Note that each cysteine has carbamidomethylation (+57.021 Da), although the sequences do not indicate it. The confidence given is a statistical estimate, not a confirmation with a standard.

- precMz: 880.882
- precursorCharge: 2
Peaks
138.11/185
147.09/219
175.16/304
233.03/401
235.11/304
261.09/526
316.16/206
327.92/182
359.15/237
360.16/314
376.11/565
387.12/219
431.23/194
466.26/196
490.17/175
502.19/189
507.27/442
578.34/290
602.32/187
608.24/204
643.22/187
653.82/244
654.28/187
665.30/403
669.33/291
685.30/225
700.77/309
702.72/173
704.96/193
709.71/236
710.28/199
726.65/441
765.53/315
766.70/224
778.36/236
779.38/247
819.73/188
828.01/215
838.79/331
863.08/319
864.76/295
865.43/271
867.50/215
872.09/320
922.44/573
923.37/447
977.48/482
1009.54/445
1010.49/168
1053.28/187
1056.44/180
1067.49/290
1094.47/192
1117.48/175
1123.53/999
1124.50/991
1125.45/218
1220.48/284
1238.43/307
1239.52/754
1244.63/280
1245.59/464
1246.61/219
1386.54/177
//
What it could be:
#1 MEDFDGGSGSLSAFGQR (very strong, 99%)
PTMs: none; Formula: C73H109N21O28S; Bond coverage: 13 of 16; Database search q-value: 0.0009; From protein: Carbohydrate-selective porin OprB (Tery_1234, Q116J0); Location: 355-371; Specificity: one end was not made by the enzyme; Order not shown by the fragments: M1-E2, G15-Q16
Assigned peaks: 175.16: y1 | 233.03: a2 | 261.09: b2 | 360.16: y3 | 376.11: b3 | 490.17: y4-NH3 | 507.27: y4 | 578.34: y5 | 665.30: y6 | 778.36: y7 | 865.43: y8 | 872.09: precursor-H2O^2 | 922.44: y9 | 1009.54: y10 | 1010.49: y10+i | 1123.53: y12 | 1238.43: y13

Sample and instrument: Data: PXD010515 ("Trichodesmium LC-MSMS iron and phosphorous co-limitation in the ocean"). The sample was sourced from Trichodesmium erythraeum IMS101. Sample conditions: strain: IMS101. Digestion protease: trypsin. Mass spectrometer used: Orbitrap Fusion. Fragment masses are of low resolution, good to about 0.5 m/z.